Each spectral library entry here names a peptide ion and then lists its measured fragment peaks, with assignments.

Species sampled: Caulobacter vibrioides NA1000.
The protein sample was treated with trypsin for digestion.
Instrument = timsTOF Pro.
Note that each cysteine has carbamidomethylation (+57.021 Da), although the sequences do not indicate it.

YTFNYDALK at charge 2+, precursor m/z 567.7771
(221.13 6)
(232.12 6)
(265.12 14) b2
(331.23 7) y3
(352.20 9)
(375.13 9)
(393.14 10) int(NYD)
(396.24 12)
(427.71 6)
(446.21 6)
(446.26 7) y4
(448.20 7)
(461.21 8)
(464.18 9) int(NYDA)
(499.23 6)
(512.26 9)
(523.23 6)
(533.27 6)
(540.21 14) int(FNYD)
(550.25 7)
(558.77 6)
(591.30 6)
(609.33 28) y5
(611.25 6)
(639.32 6)
(645.28 7)
(652.25 7)
(706.33 14)
(723.37 49) y6
(724.34 14)
(724.39 15)
(870.43 100) y7
(873.44 16)
(881.40 8)
(913.50 20)
(918.53 11)
(933.46 6)
(971.49 32) y8
(974.50 12)
(1117.54 15)
Reliability: secure, 99%

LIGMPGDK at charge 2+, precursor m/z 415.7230
(232.13 8)
(257.13 7)
(262.14 25) y2
(270.11 19) int(PGD)
(272.12 7)
(274.15 5)
(284.19 11) b3
(288.11 6)
(289.15 5)
(296.09 9)
(310.83 5)
(319.16 17) y3
(382.21 9)
(398.16 11)
(398.20 12) y4-H2O
(418.22 14)
(424.24 6)
(436.22 5)
(473.29 5)
(495.29 6)
(515.23 6)
(529.25 6) y5-H2O
(533.25 11)
(542.30 6)
(547.26 10) y5
(550.27 25)
(560.26 5)
(591.32 6)
(604.27 100) y6
(604.29 9)
(612.38 5)
(631.36 6)
(663.35 7)
(663.38 6)
(699.36 5) y7-H2O
(700.43 5)
(703.35 7)
(717.36 14) y7
(718.36 15)
(734.40 15)
Reliability: probable, 95%

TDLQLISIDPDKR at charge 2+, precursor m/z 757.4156
(303.21 4) y2
(303.22 4)
(329.17 8)
(330.17 11) b3
(347.19 13)
(367.17 5)
(410.77 4)
(418.24 4) y3
(430.23 7) a4
(458.22 23) b4
(470.26 6) int(DLQL)
(515.27 4)
(515.29 30) y4
(516.31 5)
(519.80 5) y9-H2O^2+
(526.28 7)
(528.80 6) y9^2+
(543.31 8) a5
(553.30 8) b5-H2O
(554.29 9) b5-NH3
(563.29 4)
(571.31 45) b5
(583.09 4)
(583.35 6)
(584.32 5) y10-NH3^2+
(593.34 6)
(630.32 24) y5
(640.67 3)
(649.87 4)
(684.39 11) b6
(685.41 12)
(743.40 18) y6
(743.44 7)
(749.92 4)
(753.41 4) b7-H2O
(759.41 5)
(830.44 77) y7
(943.52 17) y8
(1056.60 13) y9
(1513.82 100) precursor
Reliability: secure, 99%

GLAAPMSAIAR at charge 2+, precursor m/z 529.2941
(219.08 2)
(242.15 10) b3
(246.15 2) y2
(268.17 3)
(285.19 2)
(306.11 1)
(364.20 1) y7-H2O^2+
(377.23 2)
(406.26 2)
(407.21 3)
(408.72 2) y8^2+
(421.69 1)
(457.20 2)
(459.21 3)
(502.28 2)
(503.24 1)
(517.31 10) y5
(518.30 2)
(520.29 5) precursor-H2O^2+
(525.23 1)
(577.83 2)
(607.34 1)
(648.34 4)
(648.35 7) y6
(655.34 1)
(685.33 1)
(690.40 8)
(730.38 2)
(733.42 3)
(745.36 3)
(745.40 100) y7
(774.43 2)
(801.42 3)
(808.90 2)
(816.44 11) y8
(818.48 3)
(849.41 2)
(874.39 2)
(887.48 13) y9
(1040.57 3)
Reliability: secure, 99%